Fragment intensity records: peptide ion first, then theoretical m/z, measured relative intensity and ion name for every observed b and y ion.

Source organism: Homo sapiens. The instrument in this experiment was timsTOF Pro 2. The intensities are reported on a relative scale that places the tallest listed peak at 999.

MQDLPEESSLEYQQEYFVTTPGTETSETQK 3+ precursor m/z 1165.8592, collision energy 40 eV
[260.1064,108] "b2"
[375.1333,115] "b3"
[376.2191,372] "y3"
[488.2173,202] "b4"
[539.2566,247] "y10++"
[585.2701,209] "b5"
[589.7804,240] "y11++"
[592.2937,251] "y5"
[640.3043,42] "y12++"
[689.8384,327] "y13++"
[693.3414,202] "y6"
[714.3127,171] "b6"
[763.3727,247] "y14++"
[822.3840,174] "y7"
[843.3553,118] "b7"
[844.9043,77] "y15++"
[930.3873,35] "b8"
[980.4531,38] "y9"
[1017.4194,233] "b9"
[1037.4843,299] "y18++"
[1077.5059,999] "y10"
[1130.5034,118] "b10"
[1178.5536,501] "y11"
[1259.5460,125] "b11"
[1279.6012,111] "y12"
[1283.5952,73] "y22++"
[1327.1112,188] "y23++"
[1378.6697,292] "y13"
[1422.6094,77] "b12"
[1504.6802,237] "y26++"
[1525.7380,171] "y14"

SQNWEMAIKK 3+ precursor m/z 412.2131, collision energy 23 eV
[388.2918,660] "y3"
[453.2493,641] "y7++"
[459.3289,999] "y4"
[510.2708,660] "y8++"
[590.3694,211] "y5"
[719.4120,394] "y6"

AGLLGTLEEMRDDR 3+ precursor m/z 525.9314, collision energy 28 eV
[242.1499,67] "b3"
[281.1406,140] "y4++"
[290.1459,333] "y2"
[346.6609,120] "y5++"
[355.2340,81] "b4"
[405.1729,80] "y3"
[411.1822,38] "y6++"
[475.7035,38] "y7++"
[532.2455,167] "y8++"
[561.2739,63] "y4"
[582.7693,109] "y9++"
[611.2800,998] "y10++"
[667.8221,999] "y11++"
[692.3145,95] "y5"
[724.3641,92] "y12++"
[752.8749,184] "y13++"
[821.3571,118] "y6"
[950.3996,104] "y7"
[1221.5529,103] "y10"

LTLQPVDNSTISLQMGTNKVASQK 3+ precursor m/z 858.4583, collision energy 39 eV
[215.1390,150] "b2"
[328.2231,220] "b3"
[433.2405,436] "y4"
[456.2816,304] "b4"
[466.7616,383] "y9++"
[532.3090,220] "y5"
[553.3344,229] "b5"
[596.3112,326] "y11++"
[652.4028,238] "b6"
[660.4039,233] "y6"
[696.3692,374] "y13++"
[803.4351,264] "y15++"
[846.9511,308] "y16++"
[875.4945,123] "y8"
[903.9725,198] "y17++"
[932.5160,207] "y9"
[961.4860,282] "y18++"
[968.5048,97] "b9"
[1011.0202,97] "y19++"
[1059.5466,999] "y20++"
[1063.5564,246] "y10"
[1069.5524,114] "b10"
[1123.5759,295] "y21++"
[1180.1179,220] "y22++"
[1182.6365,48] "b11"
[1191.6150,220] "y11"
[1382.7526,88] "b13"
[1391.7311,150] "y13"

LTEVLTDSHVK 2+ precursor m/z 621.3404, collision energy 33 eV
[246.1812,183] "y2"
[344.1816,136] "b3"
[383.2401,127] "y3"
[443.2500,343] "b4"
[470.2722,307] "y4"
[556.3341,207] "b5"
[585.2991,216] "y5"
[686.3468,999] "y6"
[772.4087,171] "b7"
[799.4308,943] "y7"
[898.4993,423] "y8"
[996.4996,263] "b9"
[1027.5419,219] "y9"
[1095.5681,109] "b10"
[1128.5895,222] "y10"

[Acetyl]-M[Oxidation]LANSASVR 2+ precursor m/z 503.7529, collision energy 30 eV
[274.1874,122] "y2"
[303.1373,151] "b2"
[361.2194,128] "y3"
[374.1744,55] "b3"
[432.2565,156] "y4"
[519.2885,313] "y5"
[575.2494,189] "b5"
[633.3315,999] "y6"
[704.3686,603] "y7"
[817.4526,532] "y8"

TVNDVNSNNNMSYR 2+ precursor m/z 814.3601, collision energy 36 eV
[315.1663,504] "b3"
[338.1823,601] "y2"
[425.2143,611] "y3"
[430.1932,650] "b4"
[529.2617,727] "b5"
[556.2548,815] "y4"
[643.3046,437] "b6"
[670.2977,349] "y5"
[730.3366,252] "b7"
[784.3406,766] "y6"
[898.3835,223] "y7"
[985.4156,485] "y8"
[1099.4585,931] "y9"
[1198.5270,194] "y10"
[1203.5059,398] "b11"
[1313.5538,999] "y11"
[1427.5968,97] "y12"

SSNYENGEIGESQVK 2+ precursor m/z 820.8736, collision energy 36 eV
[452.1776,275] "b4"
[461.2718,137] "y4"
[581.2202,824] "b5"
[590.3144,999] "y5"
[647.3359,899] "y6"
[695.2631,275] "b6"
[760.4199,599] "y7"
[881.3271,662] "b8"
[889.4625,250] "y8"
[946.4840,387] "y9"
[994.4113,524] "b9"
[1060.5270,874] "y10"
[1180.4753,150] "b11"
[1189.5696,824] "y11"
[1494.6343,362] "b14"

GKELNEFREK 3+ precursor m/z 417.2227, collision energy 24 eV
[315.1663,555] "b3"
[411.7089,589] "y6++"
[428.2504,384] "b4"
[432.2565,256] "y3"
[468.2509,999] "y7++"
[532.7722,948] "y8++"
[579.3250,914] "y4"
[708.3675,196] "y5"
[818.4043,427] "b7"
[822.4105,273] "y6"